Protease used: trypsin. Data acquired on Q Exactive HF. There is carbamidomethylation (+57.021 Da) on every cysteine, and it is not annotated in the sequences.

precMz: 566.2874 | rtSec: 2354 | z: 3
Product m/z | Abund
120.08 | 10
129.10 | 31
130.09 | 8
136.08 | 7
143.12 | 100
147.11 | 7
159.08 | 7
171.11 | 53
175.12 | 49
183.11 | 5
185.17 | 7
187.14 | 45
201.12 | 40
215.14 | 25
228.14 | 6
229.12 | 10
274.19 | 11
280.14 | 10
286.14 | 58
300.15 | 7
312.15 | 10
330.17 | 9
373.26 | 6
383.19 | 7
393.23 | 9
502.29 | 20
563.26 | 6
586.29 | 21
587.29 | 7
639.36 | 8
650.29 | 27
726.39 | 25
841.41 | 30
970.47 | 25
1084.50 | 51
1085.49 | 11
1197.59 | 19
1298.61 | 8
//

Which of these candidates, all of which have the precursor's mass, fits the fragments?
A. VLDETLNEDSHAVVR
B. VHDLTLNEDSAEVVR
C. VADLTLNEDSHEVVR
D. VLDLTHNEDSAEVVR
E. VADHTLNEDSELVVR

Best fit: C
The matched b and y ions number 3 for A, 4 for B, 12 for C, 4 for D and 5 for E.

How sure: very high, 99%
Fragment ions: 143.12 -> a2 | 171.11 -> b2 | 175.12 -> y1 | 187.14 -> int(LT-CO) | 201.12 -> int(DL-CO) | 215.14 -> int(LT) | 228.14 -> int(LN) | 229.12 -> int(DL) | 274.19 -> y2 | 286.14 -> b3 | 312.15 -> int(DLT-H2O) | 330.17 -> int(DLT) | 373.26 -> y3 | 502.29 -> y4 | 639.36 -> y5 | 726.39 -> y6 | 841.41 -> y7 | 970.47 -> y8 | 1084.50 -> y9 | 1197.59 -> y10
Looks chimeric with: AAHLPITTGAISSPM[Oxidation]GR, charge 3, m/z 565.97; its peaks: 280.14 -> b3 | 393.23 -> b4 | 563.26 -> y5 | 650.29 -> y6